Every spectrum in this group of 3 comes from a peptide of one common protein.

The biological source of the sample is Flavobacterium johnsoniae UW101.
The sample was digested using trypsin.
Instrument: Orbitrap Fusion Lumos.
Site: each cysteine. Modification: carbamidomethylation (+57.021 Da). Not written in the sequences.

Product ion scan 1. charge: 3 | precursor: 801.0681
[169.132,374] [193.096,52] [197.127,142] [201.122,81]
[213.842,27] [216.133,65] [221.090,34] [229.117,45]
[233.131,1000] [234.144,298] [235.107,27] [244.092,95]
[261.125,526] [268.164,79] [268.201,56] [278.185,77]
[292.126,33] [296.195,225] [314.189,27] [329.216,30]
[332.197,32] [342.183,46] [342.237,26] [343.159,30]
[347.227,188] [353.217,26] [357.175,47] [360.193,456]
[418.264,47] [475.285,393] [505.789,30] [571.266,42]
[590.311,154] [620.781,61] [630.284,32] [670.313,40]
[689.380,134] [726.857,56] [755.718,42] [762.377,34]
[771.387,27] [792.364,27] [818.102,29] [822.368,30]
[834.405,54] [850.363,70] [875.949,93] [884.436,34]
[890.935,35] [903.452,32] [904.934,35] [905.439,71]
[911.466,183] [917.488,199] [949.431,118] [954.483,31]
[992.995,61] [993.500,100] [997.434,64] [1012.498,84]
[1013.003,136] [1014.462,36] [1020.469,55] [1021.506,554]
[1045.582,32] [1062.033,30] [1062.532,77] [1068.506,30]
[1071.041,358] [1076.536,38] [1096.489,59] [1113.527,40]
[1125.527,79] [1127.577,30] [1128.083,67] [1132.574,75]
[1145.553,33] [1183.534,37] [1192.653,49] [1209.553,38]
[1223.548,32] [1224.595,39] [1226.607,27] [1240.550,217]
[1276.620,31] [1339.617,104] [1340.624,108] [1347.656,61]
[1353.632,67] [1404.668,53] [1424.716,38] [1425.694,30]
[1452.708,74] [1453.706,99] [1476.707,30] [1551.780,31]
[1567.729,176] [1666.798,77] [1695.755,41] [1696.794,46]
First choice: M[Oxidation]LVGYASGREEFKDIVDGALSK
Posterior probability: 0.99
Peak assignments: 234.144: y2, 347.227: y3, 418.264: y4, 475.285: y5, 590.311: y6, 689.380: y7, 917.488: y9, 1045.582: y10, 1192.653: y11, 875.949: y16++, 911.466: y17++, 992.995: y18++, 1021.506: y19++, 1071.041: y20++, 1127.577: y21++, 261.125: b2, 360.193: b3, 1209.553: b11, 216.133: y2-H2O, 329.216: y3-H2O, 201.122: y4-NH3++, 1012.498: y19-H2O++, 1013.003: y19-NH3++, 1062.033: y20-H2O++, 1062.532: y20-NH3++, 197.127: b2-CH4SO, 296.195: b3-CH4SO, 342.183: b3-H2O, 353.217: b4-CH4SO, 1145.553: b11-CH4SO, 233.131: a2, 332.197: a3, 193.096: int GY-CO, 221.090: int GY, 229.117: int DI, 235.107: int YA, 244.092: int DGA, 292.126: int GYA, 343.159: int VDGA, 357.175: int DGAL, 993.500: y18++ 13C, 1128.083: y21++ 13C

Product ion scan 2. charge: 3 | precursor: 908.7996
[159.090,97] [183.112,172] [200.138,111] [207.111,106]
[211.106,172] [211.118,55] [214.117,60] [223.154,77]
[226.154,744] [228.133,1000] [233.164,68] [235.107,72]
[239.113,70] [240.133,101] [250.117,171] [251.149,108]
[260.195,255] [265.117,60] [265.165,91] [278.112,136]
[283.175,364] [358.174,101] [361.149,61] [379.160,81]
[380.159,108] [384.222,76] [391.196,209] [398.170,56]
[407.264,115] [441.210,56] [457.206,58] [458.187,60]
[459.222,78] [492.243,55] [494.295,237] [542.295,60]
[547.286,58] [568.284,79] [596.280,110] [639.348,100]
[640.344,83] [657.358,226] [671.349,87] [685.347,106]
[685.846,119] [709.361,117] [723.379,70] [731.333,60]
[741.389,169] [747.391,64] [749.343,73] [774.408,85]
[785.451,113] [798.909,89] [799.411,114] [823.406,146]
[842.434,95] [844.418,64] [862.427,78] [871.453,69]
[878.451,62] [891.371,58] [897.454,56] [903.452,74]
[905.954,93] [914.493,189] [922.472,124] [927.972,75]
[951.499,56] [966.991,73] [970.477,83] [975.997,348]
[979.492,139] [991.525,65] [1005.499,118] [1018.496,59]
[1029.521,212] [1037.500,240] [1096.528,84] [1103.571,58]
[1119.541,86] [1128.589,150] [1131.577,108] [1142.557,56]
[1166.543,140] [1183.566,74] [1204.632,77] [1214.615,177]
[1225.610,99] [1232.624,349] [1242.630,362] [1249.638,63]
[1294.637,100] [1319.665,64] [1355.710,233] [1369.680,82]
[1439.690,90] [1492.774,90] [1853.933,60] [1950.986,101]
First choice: INYTGPKPPYTHLNVDEKYSFIK
Posterior probability: 0.99
Peak assignments: 260.195: y2, 407.264: y3, 494.295: y4, 657.358: y5, 785.451: y6, 914.493: y7, 1029.521: y8, 1128.589: y9, 1242.630: y10, 1355.710: y11, 1492.774: y12, 1853.933: y15, 1950.986: y16, 975.997: y16++, 228.133: b2, 391.196: b3, 492.243: b4, 774.408: b7, 1131.577: b10, 1232.624: b11, 1369.680: b12, 685.347: b12++, 798.909: b14++, 905.954: b16++, 970.477: b17++, 639.348: y5-H2O, 384.222: y6-H2O++, 1225.610: y10-NH3, 966.991: y16-H2O++, 211.106: b2-NH3, 1214.615: b11-H2O, 200.138: a2, 1204.632: a11, 207.111: int SF-CO, 211.118: int TH-CO, 214.117: int NV, 223.154: int HL-CO, 226.154: int PK, 235.107: int SF, 239.113: int TH, 250.117: int NY-CO, 251.149: int HL, 265.117: int YT, 278.112: int NY, 283.175: int GPK, 358.174: int PPY, 361.149: int NYT-H2O, 379.160: int NYT, 380.159: int YSF-H2O, 398.170: int YSF, 458.187: int NVDE, 459.222: int PPYT, 596.280: int PPYTH, 709.361: int PPYTHL, 685.846: b12++ 13C, 799.411: b14++ 13C

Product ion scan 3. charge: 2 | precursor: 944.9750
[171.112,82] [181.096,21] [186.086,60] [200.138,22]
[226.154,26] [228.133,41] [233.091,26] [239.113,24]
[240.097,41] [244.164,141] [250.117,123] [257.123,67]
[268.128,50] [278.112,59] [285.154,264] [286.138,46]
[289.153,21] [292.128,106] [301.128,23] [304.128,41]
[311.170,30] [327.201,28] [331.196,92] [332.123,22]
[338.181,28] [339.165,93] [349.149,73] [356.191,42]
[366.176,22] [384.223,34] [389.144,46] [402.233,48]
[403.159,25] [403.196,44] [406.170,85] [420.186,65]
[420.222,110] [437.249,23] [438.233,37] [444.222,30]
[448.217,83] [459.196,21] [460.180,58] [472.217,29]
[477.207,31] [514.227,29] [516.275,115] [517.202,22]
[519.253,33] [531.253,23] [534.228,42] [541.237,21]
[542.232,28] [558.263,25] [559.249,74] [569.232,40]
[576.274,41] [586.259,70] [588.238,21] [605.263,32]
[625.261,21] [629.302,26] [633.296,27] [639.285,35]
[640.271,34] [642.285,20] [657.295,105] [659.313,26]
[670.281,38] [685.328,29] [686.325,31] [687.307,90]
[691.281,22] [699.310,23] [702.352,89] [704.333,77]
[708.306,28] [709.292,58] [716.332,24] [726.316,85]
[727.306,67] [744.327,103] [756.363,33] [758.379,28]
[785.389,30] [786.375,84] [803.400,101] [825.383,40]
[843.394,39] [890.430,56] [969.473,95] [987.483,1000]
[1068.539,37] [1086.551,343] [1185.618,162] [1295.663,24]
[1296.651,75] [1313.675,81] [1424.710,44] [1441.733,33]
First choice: VANYQQVVPSTWNASPK
Posterior probability: 0.99
Peak assignments: 244.164: y2, 331.196: y3, 402.233: y4, 516.275: y5, 702.352: y6, 890.430: y8, 987.483: y9, 1185.618: y11, 1313.675: y12, 1441.733: y13, 171.112: b2, 285.154: b3, 448.217: b4, 576.274: b5, 704.333: b6, 803.400: b7, 1086.551: b10, 226.154: y2-H2O, 384.223: y4-H2O, 685.328: y6-NH3, 969.473: y9-H2O, 1295.663: y12-H2O, 1296.651: y12-NH3, 1424.710: y13-NH3, 268.128: b3-NH3, 558.263: b5-H2O, 559.249: b5-NH3, 686.325: b6-H2O, 687.307: b6-NH3, 785.389: b7-H2O, 786.375: b7-NH3, 1068.539: b10-H2O, 420.222: a4, 186.086: int AN, 200.138: int QV-CO, 228.133: int QV, 250.117: int NY-CO, 257.123: int QQ, 278.112: int NY, 286.138: int PST, 292.128: int YQ, 301.128: int WN, 327.201: int QVV, 349.149: int ANY, 356.191: int QQV, 406.170: int NYQ, 420.186: int YQQ, 459.196: int WNAS, 472.217: int PSTW, 477.207: int ANYQ, 519.253: int YQQV, 534.228: int NYQQ, 586.259: int PSTWN, 657.295: int PSTWNA

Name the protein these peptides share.
Nickel-dependent hydrogenase, large subunit (Fjoh_3907, A5FD05).

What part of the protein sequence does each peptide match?
INYTGPKPPYTHLNVDEKYSFIK (353-375), MLVGYASGREEFKDIVDGALSK (392-413), VANYQQVVPSTWNASPK (499-515).

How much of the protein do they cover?
The protein has 578 residues and they cover 62 of them (11%).